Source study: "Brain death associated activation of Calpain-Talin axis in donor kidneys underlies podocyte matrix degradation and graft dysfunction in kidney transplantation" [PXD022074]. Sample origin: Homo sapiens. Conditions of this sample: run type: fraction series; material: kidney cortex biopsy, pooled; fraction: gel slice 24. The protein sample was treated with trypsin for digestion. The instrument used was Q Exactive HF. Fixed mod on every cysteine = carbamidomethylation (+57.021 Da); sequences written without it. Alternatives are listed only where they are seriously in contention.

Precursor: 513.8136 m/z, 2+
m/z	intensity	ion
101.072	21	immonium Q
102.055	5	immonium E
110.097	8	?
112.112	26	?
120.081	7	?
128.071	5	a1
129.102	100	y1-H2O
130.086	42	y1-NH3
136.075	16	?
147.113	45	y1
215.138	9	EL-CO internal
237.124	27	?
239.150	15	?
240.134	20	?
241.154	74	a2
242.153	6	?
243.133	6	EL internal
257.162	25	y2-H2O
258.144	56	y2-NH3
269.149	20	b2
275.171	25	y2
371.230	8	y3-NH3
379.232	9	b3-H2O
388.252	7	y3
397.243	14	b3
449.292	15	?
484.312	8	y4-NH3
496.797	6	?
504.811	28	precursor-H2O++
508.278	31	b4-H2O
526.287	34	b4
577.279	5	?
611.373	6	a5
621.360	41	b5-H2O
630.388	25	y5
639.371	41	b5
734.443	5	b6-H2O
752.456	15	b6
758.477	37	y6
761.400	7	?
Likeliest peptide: [Delta:H(2)C(2)]-ELKELIQK
Match probability: 80%
Other contenders: none close
Observed mass: 1025.613 Da